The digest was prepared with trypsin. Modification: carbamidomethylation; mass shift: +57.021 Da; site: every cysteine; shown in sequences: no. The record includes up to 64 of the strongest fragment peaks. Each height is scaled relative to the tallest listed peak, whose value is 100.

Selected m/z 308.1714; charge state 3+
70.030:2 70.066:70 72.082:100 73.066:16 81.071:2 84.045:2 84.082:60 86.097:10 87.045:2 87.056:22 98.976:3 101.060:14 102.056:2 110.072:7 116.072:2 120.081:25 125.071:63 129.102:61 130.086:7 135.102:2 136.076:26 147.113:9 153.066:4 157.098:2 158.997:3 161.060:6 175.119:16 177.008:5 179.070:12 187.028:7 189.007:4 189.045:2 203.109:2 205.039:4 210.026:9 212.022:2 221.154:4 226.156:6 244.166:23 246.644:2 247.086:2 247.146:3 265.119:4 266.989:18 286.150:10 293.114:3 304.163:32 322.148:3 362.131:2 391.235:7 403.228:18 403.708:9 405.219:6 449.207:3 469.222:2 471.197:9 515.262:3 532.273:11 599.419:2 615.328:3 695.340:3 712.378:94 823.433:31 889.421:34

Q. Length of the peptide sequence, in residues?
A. Length: 7 residues.

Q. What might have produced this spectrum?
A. VKYEVER (prob. 0.99)

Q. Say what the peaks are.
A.
72.082 imm. V
84.082 imm. K-NH3
304.163 y2
823.433 y6
136.076 imm. Y
403.228 y3
175.119 y1
532.273 y4
286.150 y2-H2O
403.708 y6-NH3 2+
391.235 b3
695.340 y5
102.056 imm. E
84.045 imm. E-H2O

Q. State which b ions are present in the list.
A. b3.

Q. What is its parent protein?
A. Membrane protein (AA977_01230, A0A1A9HD19, Helicobacter pylori), residues 253 to 259; it is shared, with other genes numbering 16.

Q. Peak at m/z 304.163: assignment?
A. The ion observed at m/z 304.163 is y2. It represents the last 2 residues (ER), charge 1+.